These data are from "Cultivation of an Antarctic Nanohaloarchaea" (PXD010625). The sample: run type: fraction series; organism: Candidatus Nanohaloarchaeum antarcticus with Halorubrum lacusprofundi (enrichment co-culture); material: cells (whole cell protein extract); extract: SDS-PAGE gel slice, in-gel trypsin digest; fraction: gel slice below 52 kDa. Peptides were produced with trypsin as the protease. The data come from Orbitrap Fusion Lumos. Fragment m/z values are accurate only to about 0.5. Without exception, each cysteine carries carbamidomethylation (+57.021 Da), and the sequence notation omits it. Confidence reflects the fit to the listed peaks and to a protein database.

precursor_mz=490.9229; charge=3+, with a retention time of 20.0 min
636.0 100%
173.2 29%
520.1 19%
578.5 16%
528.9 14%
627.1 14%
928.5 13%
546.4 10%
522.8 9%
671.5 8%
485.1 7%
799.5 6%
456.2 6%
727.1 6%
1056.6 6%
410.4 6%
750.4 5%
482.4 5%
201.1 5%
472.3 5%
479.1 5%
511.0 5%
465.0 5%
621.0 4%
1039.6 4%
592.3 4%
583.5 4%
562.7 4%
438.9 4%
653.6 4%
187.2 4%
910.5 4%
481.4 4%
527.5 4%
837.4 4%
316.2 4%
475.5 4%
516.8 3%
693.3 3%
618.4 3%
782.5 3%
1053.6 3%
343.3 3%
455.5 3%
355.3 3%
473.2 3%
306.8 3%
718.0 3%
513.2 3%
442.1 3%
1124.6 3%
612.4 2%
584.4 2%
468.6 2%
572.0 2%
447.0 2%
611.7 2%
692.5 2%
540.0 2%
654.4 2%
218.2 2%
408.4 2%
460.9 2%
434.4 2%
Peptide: SIDVQEQSKTHAK (confident, 99%)
Modified residues: none
Precursor mass error: -0.4 ppm
Neutral mass: 1469.747 Da
Peak identities: 218.2 y2, 355.3 y3, 671.5 y6, 799.5 y7, 928.5 y8, 465.0 y8 2+, 1056.6 y9, 528.9 y9 2+, 578.5 y10 2+, 636.0 y11 2+, 692.5 y12 2+, 316.2 b3, 1039.6 y9-NH3, 173.2 a2, 520.1 y9-H2O 2+ or y9-NH3 2+, 627.1 y11-H2O 2+ or b11 2+